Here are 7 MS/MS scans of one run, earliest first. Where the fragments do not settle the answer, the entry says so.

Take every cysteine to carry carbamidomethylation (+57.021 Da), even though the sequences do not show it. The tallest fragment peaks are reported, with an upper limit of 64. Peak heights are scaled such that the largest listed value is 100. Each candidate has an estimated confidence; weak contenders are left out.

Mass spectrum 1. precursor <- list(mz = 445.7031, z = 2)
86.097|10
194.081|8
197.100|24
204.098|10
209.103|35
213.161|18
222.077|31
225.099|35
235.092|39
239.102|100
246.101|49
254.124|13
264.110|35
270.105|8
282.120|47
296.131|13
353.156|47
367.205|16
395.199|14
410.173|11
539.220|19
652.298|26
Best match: IGSHAGEYG
Match confidence: 50%
Peak identities:
86.097  Imm-L/I
239.102  y2
264.110  GSH-H2O internal
282.120  GSH internal
353.156  GSHA internal
395.199  b4
652.298  b7

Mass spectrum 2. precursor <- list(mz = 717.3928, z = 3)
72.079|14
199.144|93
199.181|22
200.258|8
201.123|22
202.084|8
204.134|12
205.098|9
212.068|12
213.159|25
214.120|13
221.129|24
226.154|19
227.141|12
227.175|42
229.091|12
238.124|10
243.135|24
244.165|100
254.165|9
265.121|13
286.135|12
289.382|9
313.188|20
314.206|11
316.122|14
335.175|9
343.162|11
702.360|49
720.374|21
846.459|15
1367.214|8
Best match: VVNNSPRPQNVVFDVQIPK
Match confidence: 60%
Peak identities:
72.079  Imm-V
199.144  b2
226.154  y2-H2O
227.141  y2-NH3
244.165  y2
313.188  b3
316.122  NNS internal
343.162  DVQ internal
846.459  y7

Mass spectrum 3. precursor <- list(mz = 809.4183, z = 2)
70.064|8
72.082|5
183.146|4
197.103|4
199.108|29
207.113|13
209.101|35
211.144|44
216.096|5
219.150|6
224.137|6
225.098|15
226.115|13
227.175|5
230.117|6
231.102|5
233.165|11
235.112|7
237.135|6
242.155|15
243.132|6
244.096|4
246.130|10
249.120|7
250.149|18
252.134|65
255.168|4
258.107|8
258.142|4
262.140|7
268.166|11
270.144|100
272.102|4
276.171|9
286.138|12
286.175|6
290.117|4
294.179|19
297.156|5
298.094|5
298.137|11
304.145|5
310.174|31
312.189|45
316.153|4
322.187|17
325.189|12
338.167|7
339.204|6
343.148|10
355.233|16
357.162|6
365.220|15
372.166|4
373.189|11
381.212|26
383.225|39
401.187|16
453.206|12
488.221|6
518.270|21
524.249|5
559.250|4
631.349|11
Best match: LPTAMSALSDLHAYK
Match confidence: 99%
Precursor error: -0.7 ppm
Peak identities:
70.064  Imm-P
183.146  a2
211.144  b2
252.134  PTA-H2O internal
270.144  PTA internal
290.117  AMS internal
294.179  b3-H2O
310.174  y2
312.189  b3
322.187  LHA internal
355.233  a4
365.220  b4-H2O
372.166  HAY internal
381.212  y3
383.225  b4
453.206  SDLH internal
518.270  y4
559.250  PTAMSA internal
631.349  y5

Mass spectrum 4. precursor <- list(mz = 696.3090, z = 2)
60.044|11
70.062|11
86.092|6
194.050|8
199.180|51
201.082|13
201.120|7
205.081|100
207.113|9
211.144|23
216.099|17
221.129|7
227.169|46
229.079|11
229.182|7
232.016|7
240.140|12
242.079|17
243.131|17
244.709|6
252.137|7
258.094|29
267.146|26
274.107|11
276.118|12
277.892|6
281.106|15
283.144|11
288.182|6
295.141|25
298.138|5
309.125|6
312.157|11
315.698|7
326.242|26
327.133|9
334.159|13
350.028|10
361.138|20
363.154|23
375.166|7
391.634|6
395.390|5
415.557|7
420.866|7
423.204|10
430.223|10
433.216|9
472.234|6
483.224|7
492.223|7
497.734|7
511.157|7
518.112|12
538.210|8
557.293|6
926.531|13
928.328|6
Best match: FFQSFGDLSSADA
Match confidence: 80%
Peak identities:
60.044  Imm-S
205.081  y2
267.146  a2
276.118  y3
295.141  b2
361.138  SSAD internal
363.154  y4
423.204  b3
492.223  b4-H2O

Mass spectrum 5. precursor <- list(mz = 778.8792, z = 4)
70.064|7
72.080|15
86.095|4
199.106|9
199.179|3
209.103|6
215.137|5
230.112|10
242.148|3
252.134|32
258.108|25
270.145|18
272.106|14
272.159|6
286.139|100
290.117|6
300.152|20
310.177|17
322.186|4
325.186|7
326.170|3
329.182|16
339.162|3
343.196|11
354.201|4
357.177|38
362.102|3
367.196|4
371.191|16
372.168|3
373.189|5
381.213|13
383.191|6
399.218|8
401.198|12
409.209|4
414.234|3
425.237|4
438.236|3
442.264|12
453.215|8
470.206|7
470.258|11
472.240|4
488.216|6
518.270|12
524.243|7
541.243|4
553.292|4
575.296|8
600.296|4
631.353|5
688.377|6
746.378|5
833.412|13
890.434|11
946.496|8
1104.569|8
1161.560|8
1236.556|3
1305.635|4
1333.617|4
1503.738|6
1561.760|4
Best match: no peptide assigned

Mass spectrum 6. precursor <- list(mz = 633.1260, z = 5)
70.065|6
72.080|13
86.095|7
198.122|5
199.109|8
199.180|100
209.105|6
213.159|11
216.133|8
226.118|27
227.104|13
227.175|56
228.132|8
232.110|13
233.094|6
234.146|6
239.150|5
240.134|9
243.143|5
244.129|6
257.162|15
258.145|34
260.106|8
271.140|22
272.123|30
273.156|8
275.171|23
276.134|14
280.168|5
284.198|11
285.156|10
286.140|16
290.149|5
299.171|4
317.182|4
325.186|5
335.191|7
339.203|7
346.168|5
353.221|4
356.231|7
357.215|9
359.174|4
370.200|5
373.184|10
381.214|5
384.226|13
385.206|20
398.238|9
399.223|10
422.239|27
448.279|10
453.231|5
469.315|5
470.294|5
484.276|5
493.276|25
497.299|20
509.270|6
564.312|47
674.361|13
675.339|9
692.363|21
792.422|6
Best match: LLGNVLVCVLAHHFGHDFN(+0.98)PQ(+0.98)VQAAFQK
Match confidence: 35%
Not ruled out: LLGNVLVCVLAHHFGHDFNPQ(+0.98)VQAAFQK at M+1 (25%); LLGN(+0.98)VLVCVLAHHFGHDFNPQ(+0.98)VQAAFQK (5%)
Peak identities, assuming the first:
70.065  Imm-P
72.080  Imm-V
86.095  Imm-L/I
199.109  PQ(+0.98)-CO internal
199.180  a2
209.105  AH internal
213.159  VL internal
227.104  PQ(+0.98) internal
227.175  b2
228.132  VQ internal
232.110  VC-CO internal
257.162  y2-H2O
258.145  y2-NH3
260.106  VC internal
271.140  GNV internal
275.171  y2
276.134  FQ internal
284.198  b3
285.156  LGN internal
290.149  AAF internal
299.171  VQA internal
359.174  VCV internal
381.214  b4-NH3
384.226  LGNV internal
398.238  b4
422.239  y3
493.276  y4
509.270  y9(2+)
564.312  y5
675.339  y6-NH3
692.363  y6

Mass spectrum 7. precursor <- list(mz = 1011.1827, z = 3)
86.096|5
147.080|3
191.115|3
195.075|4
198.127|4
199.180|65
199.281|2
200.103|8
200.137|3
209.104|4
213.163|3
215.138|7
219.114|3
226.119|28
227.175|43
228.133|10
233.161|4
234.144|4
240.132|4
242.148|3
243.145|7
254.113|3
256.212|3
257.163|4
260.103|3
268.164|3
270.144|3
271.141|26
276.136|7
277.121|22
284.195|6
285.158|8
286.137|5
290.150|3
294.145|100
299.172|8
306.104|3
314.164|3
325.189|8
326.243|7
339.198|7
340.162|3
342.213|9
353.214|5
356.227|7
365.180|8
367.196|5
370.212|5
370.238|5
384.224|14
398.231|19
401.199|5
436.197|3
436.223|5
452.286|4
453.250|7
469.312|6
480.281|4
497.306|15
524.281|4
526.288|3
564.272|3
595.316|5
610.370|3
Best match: LLGNVLVCVLAHHFGHDFNPQVQAAFQ
Match confidence: 80%
Peak identities:
86.096  Imm-L/I
199.180  a2
200.103  QA internal
200.137  QV-CO internal
209.104  AH internal
219.114  AF internal
226.119  PQ internal
227.175  b2
228.133  QV internal
260.103  VC internal
271.141  GNV internal
277.121  y2-NH3
284.195  b3
290.150  AAF internal
294.145  y2
299.172  VQA internal
340.162  NPQ internal
365.180  y3
384.224  LGNV internal
436.223  y4
469.312  a5
480.281  b5-NH3
497.306  b5
524.281  PQVQA internal
564.272  y5
595.316  PQVQAA internal

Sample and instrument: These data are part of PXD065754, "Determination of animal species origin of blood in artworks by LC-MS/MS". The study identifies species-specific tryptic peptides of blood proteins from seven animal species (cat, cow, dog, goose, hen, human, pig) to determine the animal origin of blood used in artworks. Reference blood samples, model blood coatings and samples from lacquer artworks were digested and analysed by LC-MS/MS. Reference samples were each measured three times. Sample conditions: extract: tryptic peptide digest. Cleavage enzyme: trypsin. The instrument was timsTOF HT.